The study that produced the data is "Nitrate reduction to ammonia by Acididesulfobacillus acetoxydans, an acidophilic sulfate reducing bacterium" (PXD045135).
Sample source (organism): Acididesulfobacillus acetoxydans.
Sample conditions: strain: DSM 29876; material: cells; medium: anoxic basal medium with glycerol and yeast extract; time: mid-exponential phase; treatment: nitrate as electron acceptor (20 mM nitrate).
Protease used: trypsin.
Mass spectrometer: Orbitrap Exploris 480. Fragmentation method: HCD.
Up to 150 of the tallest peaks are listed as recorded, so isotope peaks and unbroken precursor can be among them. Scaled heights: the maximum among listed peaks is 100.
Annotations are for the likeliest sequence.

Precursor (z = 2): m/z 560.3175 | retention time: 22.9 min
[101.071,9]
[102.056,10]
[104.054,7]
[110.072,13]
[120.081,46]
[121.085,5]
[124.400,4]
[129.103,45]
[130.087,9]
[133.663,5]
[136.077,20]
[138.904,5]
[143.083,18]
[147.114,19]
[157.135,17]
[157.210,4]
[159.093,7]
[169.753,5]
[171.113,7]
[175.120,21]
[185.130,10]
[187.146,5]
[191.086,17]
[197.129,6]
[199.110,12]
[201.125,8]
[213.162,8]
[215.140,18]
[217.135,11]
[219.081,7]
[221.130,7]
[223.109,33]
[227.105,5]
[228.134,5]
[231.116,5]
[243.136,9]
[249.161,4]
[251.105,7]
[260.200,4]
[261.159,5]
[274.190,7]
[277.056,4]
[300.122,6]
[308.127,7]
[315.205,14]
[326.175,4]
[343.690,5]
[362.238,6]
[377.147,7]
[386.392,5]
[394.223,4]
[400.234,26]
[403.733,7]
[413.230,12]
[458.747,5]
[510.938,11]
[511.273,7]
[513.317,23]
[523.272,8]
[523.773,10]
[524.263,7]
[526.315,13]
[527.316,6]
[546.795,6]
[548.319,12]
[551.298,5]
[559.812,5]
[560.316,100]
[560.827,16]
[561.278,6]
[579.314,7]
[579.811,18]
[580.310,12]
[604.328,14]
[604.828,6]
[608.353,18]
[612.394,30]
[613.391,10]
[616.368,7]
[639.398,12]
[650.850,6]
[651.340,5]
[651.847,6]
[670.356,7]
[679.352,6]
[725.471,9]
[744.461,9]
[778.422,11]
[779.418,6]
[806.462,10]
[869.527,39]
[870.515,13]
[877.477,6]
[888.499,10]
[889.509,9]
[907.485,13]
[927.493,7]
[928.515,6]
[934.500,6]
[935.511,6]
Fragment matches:
560.316 → p^2+
869.527 → y(9)
223.109 → a(2)
612.394 → y(6)
400.234 → y(4)
513.317 → y(5)
175.120 → y(1)
136.077 → imm. Y
888.499 → b(9)
889.509 → b(9) iso1
725.471 → y(7)
251.105 → b(2)
927.493 → b(10)-H2O
377.147 → b(4)-H2O
308.127 → b(3)
Putative peptide: SYGSLVLPAGR (99%)
PTMs: none | Formula: C50H82N14O15 | Matched intensity: 31% | Backbone bonds with an ion: 8 of 10 | From protein: Stage II sporulation protein R (DEACI_0142, A0A8S0XA62) | Residues: 165-175 | Protein's organism: Acididesulfobacillus acetoxydans | Observed mass: 1118.620 Da